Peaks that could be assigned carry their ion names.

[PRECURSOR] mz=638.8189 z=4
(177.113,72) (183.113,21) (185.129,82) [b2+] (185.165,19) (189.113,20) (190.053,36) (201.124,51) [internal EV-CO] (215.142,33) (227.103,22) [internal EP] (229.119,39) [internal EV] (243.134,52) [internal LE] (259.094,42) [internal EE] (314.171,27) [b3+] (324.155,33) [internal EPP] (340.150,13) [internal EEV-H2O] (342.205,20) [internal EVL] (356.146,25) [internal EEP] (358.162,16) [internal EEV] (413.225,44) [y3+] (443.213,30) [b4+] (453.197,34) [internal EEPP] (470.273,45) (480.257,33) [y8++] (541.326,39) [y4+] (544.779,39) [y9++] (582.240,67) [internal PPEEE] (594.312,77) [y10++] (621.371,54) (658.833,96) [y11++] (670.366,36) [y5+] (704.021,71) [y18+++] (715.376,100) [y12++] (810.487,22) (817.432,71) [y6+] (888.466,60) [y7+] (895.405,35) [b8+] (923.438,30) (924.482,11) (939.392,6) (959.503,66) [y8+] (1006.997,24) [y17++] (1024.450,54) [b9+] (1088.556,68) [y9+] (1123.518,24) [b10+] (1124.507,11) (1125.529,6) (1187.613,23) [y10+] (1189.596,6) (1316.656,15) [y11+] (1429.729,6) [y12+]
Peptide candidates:
#1 ALEEPPEEEVLEVEAAFEKHTR 0.99
Modified residues: none | Monoisotopic mass: 2551.2442 Da | Backbone bonds with an ion: 16 of 21 | Protein match: Zinc finger protein 710 (Znf710, Q3U288) | Protein positions: 75-96 | Taxon: Mus musculus | Measured neutral mass: 2551.246 Da

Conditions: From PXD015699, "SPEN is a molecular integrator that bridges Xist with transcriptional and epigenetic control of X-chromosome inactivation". Source species: Mus musculus. Conditions of this sample: material: nuclear extract; extract: GFP-trap immunoprecipitate. Enzymatic digestion was performed using trypsin. MS instrument: Q Exactive HF-X | fragmentation: HCD.